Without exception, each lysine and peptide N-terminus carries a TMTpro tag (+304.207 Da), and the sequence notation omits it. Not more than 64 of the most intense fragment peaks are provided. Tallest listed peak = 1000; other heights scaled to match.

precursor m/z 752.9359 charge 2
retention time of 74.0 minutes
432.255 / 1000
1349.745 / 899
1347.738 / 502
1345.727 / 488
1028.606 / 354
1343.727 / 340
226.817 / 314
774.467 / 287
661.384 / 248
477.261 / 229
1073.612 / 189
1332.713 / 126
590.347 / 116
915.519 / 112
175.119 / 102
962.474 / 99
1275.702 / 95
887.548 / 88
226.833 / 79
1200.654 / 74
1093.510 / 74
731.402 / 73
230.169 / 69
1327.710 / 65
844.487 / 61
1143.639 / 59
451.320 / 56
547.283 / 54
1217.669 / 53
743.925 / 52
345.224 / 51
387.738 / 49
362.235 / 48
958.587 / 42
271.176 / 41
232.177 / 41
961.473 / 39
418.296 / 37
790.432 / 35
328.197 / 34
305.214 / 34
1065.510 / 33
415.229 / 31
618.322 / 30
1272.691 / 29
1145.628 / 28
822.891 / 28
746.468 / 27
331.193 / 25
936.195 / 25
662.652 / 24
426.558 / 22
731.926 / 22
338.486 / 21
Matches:
1. GDIAILADSGIR (prob. 0.99)
PTMs: only the fixed ones; Calculated monoisotopic mass: 1503.8581 Da; Error: -0.6 ppm; Intensity explained: 48%; Cleavages seen: 11 of 11; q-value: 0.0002
Peaks accounted for:
432.255 / 1000 y4
1349.745 / 899 ?
1347.738 / 502 ?
1345.727 / 488 ?
1028.606 / 354 y10
1343.727 / 340 ?
226.817 / 314 ?
774.467 / 287 b5
661.384 / 248 b4
477.261 / 229 b2
1073.612 / 189 b8
1332.713 / 126 ?
590.347 / 116 b3
915.519 / 112 y9
175.119 / 102 y1
962.474 / 99 ?
1275.702 / 95 ?
887.548 / 88 b6
226.833 / 79 ?
1200.654 / 74 ?
1093.510 / 74 ?
731.402 / 73 y7
230.169 / 69 ?
1327.710 / 65 ?
844.487 / 61 y8
1143.639 / 59 y11
451.320 / 56 ?
547.283 / 54 y5
1217.669 / 53 b10
743.925 / 52 parent-H2O^2+
345.224 / 51 y3
387.738 / 49 ?
362.235 / 48 b1
958.587 / 42 b7
271.176 / 41 y2-NH3
232.177 / 41 ?
961.473 / 39 ?
418.296 / 37 ?
790.432 / 35 ?
328.197 / 34 y3-NH3
305.214 / 34 cleaved tag
1065.510 / 33 ?
415.229 / 31 y4-NH3
618.322 / 30 y6
1272.691 / 29 ?
1145.628 / 28 ?
822.891 / 28 ?
746.468 / 27 a5
331.193 / 25 ?
936.195 / 25 ?
662.652 / 24 ?
426.558 / 22 ?
731.926 / 22 ?
338.486 / 21 ?

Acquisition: Protein digestion was performed with trypsin. Analysis was carried out on Orbitrap Fusion Lumos.